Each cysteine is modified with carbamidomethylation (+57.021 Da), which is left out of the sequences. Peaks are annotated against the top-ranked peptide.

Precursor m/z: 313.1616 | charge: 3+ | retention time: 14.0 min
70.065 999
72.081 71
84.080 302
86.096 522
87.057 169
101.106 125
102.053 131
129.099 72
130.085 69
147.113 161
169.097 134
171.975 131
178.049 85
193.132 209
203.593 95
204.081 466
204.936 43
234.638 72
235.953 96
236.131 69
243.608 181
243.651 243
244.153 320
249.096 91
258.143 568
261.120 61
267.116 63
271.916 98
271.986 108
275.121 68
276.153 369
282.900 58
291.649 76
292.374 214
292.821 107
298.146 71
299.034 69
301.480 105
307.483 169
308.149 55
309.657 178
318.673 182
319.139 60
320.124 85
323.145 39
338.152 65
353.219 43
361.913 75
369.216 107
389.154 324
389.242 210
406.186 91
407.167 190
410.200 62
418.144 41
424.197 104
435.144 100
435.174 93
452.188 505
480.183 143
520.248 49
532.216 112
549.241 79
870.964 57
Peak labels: 70.07 = Imm-P, 84.08 = Imm-K-NH3, 86.10 = Imm-L/I, 87.06 = Imm-N, 101.11 = Imm-K, 102.05 = a1, 130.09 = y1-NH3, 147.11 = y1, 243.65 = y4²⁺, 249.10 = b2-H2O, 258.14 = y2-H2O, 275.12 = b5²⁺, 276.15 = y2, 307.48 = precursor-NH3³⁺, 323.15 = internal HAN, 338.15 = b3, 389.24 = y3, 424.20 = a4, 452.19 = b4, 532.22 = b5-NH3, 549.24 = b5
Top hit: EHANPLEK
Confidence: fairly confident, 95%
Theoretical neutral mass: 936.4665 Da | Bonds covered: 5 of 7 | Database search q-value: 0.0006 | Protein match: NADH dehydrogenase, subunit CD (Ubiquinone) (nuoCD, I3R386) | Location: 169-176 | Organism: Haloferax mediterranei | Precursor neutral mass: 936.463 Da | Residues the ladder does not order: E1-A3

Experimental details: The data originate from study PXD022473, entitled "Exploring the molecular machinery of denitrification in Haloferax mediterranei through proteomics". The origin of the sample is Haloferax mediterranei ATCC 33500. Sample conditions: strain: R-4 (ATCC 33500); material: membrane fraction (detergent micelles); genotype: wild type; treatment: anaerobic with 50 mM nitrate (denitrifying); time: 6 days anaerobic incubation; medium: 20% salt water with 0.5% yeast extract; extract: Triton X-100 solubilised membrane proteins; method: reversed-phase peptide LC, positive ESI QTOF, Auto MS/MS. Protein cleavage by trypsin. The technique used to fragment the peptides was CID.